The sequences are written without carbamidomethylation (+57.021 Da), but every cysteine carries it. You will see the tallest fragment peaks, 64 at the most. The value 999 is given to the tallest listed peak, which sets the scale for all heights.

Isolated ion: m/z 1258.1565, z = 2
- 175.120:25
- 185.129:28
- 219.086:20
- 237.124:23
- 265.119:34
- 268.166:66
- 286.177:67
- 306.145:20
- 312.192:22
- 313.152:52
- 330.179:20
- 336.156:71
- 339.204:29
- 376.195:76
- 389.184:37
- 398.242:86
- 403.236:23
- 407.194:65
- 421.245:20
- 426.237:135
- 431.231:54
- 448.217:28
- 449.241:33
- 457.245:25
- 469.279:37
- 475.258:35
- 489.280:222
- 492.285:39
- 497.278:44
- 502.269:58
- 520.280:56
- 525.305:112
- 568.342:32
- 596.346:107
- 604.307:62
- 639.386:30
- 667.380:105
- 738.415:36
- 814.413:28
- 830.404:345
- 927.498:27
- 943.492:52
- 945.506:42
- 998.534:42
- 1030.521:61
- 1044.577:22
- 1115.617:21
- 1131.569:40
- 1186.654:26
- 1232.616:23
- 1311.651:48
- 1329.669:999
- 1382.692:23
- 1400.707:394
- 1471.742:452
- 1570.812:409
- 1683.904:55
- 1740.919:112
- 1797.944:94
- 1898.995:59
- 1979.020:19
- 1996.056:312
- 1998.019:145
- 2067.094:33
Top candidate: ALTYAPTGGIVAAPTTSLPEDIGGSR
Confidence: 99%
Alternative assignments: none close
Modifications: none
Molecular formula: C110H179N29O38
Theoretical neutral mass: 2514.2966 Da
Precursor mass error: +0.7 ppm
Backbone bonds with an ion: 21 of 25
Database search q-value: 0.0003
From protein: Trehalase (SRIMR7_32315, A0ABY3Z963)
Observed mass: 2514.298 Da
Fragment assignments: 175.120 y1; 185.129 b2; 237.124 internal TY-CO; 265.119 internal TY; 268.166 b3-H2O; 286.177 b3; 313.152 internal PTGG; 336.156 internal TYA; 339.204 internal VAAP; 376.195 y4; 421.245 a4; 426.237 internal PTGGI; 431.231 b4-H2O; 449.241 b4; 489.280 y5; 492.285 a5; 502.269 b5-H2O; 520.280 b5; 525.305 internal PTGGIV; 604.307 y6; 814.413 b9-H2O; 830.404 y8; 927.498 b10-H2O; 943.492 y9; 945.506 b10; 998.534 y21++; 1030.521 y10; 1044.577 b11; 1115.617 b12; 1131.569 y11; 1186.654 b13; 1232.616 y12; 1311.651 y13-H2O; 1329.669 y13; 1382.692 y14-H2O; 1400.707 y14; 1471.742 y15; 1570.812 y16; 1683.904 y17; 1740.919 y18; 1797.944 y19; 1898.995 y20; 1979.020 y21-NH3; 1996.056 y21; 2067.094 y22

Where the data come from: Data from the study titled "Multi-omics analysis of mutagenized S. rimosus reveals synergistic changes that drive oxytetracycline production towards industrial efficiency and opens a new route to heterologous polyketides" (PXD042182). Biological source: Streptomyces rimosus subsp. rimosus. Sample conditions: material: cells. Proteolysis: trypsin. Acquisition instrument: Q Exactive HF. These are deconvoluted peaks, so an ion of higher charge, the precursor included, can appear at its 1+ m/z.